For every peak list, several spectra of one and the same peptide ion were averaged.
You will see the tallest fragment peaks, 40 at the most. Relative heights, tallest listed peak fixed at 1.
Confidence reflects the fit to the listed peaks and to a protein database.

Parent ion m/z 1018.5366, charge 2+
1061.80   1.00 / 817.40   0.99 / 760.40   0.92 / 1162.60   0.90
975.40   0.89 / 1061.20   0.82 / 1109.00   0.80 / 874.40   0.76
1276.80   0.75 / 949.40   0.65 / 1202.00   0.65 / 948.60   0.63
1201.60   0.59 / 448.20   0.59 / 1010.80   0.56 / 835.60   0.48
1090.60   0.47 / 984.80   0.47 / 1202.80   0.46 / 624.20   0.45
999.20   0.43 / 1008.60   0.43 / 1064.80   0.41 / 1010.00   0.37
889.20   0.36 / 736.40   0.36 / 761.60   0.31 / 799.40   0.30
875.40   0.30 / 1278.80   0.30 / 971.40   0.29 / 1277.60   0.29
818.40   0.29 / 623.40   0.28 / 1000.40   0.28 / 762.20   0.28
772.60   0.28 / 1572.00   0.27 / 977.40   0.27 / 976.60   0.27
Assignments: y4 (448.20) | y7 +PSQ (760.40) | y8 +G (817.40) | y9 +G (874.40) | y10 +T (975.40) | y12 +LI (1201.60) | b6 (623.40) | b7 +L (736.40) | b8 +V (835.60) | b9 +L (948.60) | b10 +I (1061.80) | b11 +T (1162.60) | b13 +GG (1276.80) | y8-H2O (799.40) | b16-NH3 (1572.00) | y7 iso1 (761.60) | y9 iso1 (875.40) | y10 iso1 (976.60)
Rank 1: Q(pyro)GVQQVLVLITGGPSQDDAK
Posterior probability: 90%
Modified residues: cyclisation to pyroglutamate on Q1; Elemental formula: C88H146N24O31; Theoretical neutral mass: 2035.0586 Da; Order not fixed by the main ion series: Q1-V6, P14-Q16, D17-K20

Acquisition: The sample is from Danio rerio. Note that fragmentation was by CID. MS2 resolution: low (0.5 m/z tolerance).